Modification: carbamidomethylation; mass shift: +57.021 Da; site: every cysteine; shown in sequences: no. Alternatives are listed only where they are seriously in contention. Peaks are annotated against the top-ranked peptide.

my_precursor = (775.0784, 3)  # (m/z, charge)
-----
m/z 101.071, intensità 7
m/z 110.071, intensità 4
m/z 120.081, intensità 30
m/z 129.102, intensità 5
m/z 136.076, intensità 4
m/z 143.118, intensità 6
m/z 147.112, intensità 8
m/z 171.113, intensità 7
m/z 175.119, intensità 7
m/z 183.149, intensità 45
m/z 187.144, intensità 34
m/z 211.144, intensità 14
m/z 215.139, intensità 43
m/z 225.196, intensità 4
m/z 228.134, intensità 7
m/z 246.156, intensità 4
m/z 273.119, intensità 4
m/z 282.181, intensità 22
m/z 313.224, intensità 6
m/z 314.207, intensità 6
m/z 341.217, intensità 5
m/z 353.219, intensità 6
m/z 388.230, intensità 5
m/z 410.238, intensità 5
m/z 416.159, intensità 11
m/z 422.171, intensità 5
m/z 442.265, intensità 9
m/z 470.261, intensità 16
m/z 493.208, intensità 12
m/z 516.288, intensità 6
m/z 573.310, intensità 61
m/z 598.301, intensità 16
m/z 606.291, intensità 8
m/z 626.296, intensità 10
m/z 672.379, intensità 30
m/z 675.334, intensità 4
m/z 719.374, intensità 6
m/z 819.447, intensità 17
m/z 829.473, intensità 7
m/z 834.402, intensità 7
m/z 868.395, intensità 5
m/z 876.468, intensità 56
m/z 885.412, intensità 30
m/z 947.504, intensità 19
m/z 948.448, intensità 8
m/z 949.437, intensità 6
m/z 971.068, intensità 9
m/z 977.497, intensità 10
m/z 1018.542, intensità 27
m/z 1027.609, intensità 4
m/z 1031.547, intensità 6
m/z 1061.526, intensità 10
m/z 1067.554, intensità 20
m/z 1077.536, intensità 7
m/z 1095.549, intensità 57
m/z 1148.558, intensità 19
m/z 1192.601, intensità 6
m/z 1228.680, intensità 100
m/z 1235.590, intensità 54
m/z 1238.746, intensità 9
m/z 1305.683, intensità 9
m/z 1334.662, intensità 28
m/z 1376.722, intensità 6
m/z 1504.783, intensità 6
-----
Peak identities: 1228.680 y13, 573.310 y6, 1095.549 b11, 876.468 y9, 183.149 int PI-CO, 672.379 y7, 885.412 b9, 120.081 imm F, 1018.542 y11, 282.181 int PLA, 1067.554 a11, 947.504 y10, 819.447 y8, 470.261 b5, 211.144 int PI, 416.159 int PNGM[Oxidation], 626.296 int PNGM[Oxidation]PI, 442.265 a5, 1305.683 b13, 228.134 b3, 101.071 imm Q, 175.119 y1, 171.113 b2, 1077.536 b11-H2O, 1504.783 b16, 353.219 int PLAA, 313.224 a4, 516.288 y5, 143.118 a2, 1376.722 b14, 1031.547 b11-CH4SO, 1192.601 b12, 388.230 y4, 410.238 int PLAAG, 341.217 b4, 246.156 y2
Ranking:
- GLGLEPNGM[Oxidation]PIPLAAGFVGQAAAR | 0.99
Elemental formula: C103H167N29O30S | Calculated monoisotopic mass: 2322.2154 Da | Source protein: RuvB-like helicase (LOC104244450, A0A1U7Y203) | Residues: 23-46

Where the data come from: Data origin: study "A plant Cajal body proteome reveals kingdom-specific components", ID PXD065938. This one is from Nicotiana benthamiana. Experimental condition: material: leaf nuclear fractions and isolated Cajal bodies; extract: fluorescence-activated sorted nuclei and particles, crosslink reversed; method: label-free, Orbitrap Exploris 480, top20 HCD; pooled peak list. Proteolysis was carried out with trypsin. Charge deconvolution was applied to those fragments whose charge was readable.